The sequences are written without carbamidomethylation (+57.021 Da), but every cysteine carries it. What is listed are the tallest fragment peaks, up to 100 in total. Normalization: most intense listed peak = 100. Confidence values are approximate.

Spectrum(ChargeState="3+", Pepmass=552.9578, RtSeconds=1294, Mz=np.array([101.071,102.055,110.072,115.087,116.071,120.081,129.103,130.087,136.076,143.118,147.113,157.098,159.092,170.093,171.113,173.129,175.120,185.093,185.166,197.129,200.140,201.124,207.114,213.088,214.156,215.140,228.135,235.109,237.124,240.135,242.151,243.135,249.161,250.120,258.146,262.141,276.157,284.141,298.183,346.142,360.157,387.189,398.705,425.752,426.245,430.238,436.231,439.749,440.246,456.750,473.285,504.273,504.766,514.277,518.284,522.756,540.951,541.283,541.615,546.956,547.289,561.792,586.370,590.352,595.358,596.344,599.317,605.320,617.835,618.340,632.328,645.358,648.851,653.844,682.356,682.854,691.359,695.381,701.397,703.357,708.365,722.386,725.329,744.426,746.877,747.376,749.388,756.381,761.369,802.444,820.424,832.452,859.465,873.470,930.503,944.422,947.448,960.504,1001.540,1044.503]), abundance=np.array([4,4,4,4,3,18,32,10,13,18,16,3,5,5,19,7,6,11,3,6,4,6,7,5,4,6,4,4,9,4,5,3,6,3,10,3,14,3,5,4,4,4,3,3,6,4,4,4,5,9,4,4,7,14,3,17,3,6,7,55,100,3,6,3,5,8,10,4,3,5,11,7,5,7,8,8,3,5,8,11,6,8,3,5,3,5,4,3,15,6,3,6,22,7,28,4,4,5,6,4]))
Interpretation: QLKKDPWENIEEK 0.99
Molecular formula: C74H117N19O24
Calculated mass: 1655.8519 Da
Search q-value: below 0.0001
Residues the ladder does not order: Q1-L2, K3-D5, I10-E11
Fragment ions: {"a1": 101.07, "imm E": 102.06, "y1-H2O": 129.10, "y1-NH3": 130.09, "y1": 147.11, "imm W": 159.09, "internal NI-CO": 200.14, "a2": 214.16, "internal IE-CO": 215.14, "internal NI": 228.14, "b2": 242.15, "internal IE": 243.14, "y2-H2O": 258.15, "y2": 276.16, "internal PW": 284.14, "b5-H2O^2+": 298.18, "y3-H2O": 387.19, "b7-H2O^2+": 439.75, "b7-NH3^2+": 440.25, "b8-H2O^2+": 504.27, "b8-NH3^2+": 504.77, "y4": 518.28, "y8^2+": 522.76, "parent-H2O^3+": 546.96, "parent-NH3^3+": 547.29, "b5-H2O": 595.36, "b5-NH3": 596.34, "b10-H2O^2+": 617.84, "y5": 632.33, "b11-H2O^2+": 682.36, "b11-NH3^2+": 682.85, "b11^2+": 691.36, "y11^2+": 708.37, "b12-H2O^2+": 746.88, "b12-NH3^2+": 747.38, "y6": 761.37, "y7": 947.45, "y8": 1044.50}
Apparently also in the isolation window: DPFVHEVAGNSLKDK (3+), giving b2 213.09, y2 262.14, b3 360.16, y5 590.35, b6 725.33, y8 832.45

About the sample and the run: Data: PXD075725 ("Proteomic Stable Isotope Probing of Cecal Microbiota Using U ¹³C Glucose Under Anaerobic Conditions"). The sample: organism: mouse cecal microbiota; treatment: 100% U-13C glucose labelling; medium: deoxygenated M9 medium with 0.3 g/L sodium thioglycolate; setting: anaerobic incubation. Protease for the digest: trypsin. Acquisition details: instrument Orbitrap Fusion Lumos, fragmentation HCD.